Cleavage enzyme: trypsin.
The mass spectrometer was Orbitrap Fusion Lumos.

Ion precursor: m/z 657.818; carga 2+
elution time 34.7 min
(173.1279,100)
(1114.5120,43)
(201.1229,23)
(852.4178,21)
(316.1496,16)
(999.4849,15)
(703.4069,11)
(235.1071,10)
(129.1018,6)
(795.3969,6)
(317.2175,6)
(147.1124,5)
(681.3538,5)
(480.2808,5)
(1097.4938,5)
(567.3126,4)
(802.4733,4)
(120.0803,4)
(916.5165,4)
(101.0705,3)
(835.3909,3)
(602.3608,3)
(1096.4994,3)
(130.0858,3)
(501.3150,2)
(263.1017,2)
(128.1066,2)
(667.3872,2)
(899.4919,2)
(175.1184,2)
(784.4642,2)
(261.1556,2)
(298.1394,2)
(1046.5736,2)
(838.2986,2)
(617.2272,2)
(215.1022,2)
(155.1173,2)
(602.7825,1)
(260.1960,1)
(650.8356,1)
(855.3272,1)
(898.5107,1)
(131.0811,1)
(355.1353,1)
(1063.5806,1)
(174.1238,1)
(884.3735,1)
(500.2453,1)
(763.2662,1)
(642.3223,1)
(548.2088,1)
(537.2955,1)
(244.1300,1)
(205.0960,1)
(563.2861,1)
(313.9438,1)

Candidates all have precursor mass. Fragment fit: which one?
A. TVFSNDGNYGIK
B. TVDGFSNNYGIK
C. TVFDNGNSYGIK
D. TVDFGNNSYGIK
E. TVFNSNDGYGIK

(D)
The b and y ions that match come to 6 for A, 10 for B, 9 for C, 13 for D and 7 for E.

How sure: high, 99%
Annotated peaks: 120.0803 = imm. F | 129.1018 = y1-H2O | 130.0858 = y1-NH3 | 147.1124 = y1 | 173.1279 = a2 | 201.1229 = b2 | 205.0960 = internal FG | 215.1022 = internal VD | 235.1071 = internal DF-CO | 260.1960 = y2 | 263.1017 = internal DF | 298.1394 = b3-H2O | 316.1496 = b3 | 317.2175 = y3 | 480.2808 = y4 | 500.2453 = y9++ | 567.3126 = y5 | 681.3538 = y6 | 795.3969 = y7 | 835.3909 = y8-NH3 | 852.4178 = y8 | 999.4849 = y9 | 1096.4994 = y10-H2O | 1097.4938 = y10-NH3 | 1114.5120 = y10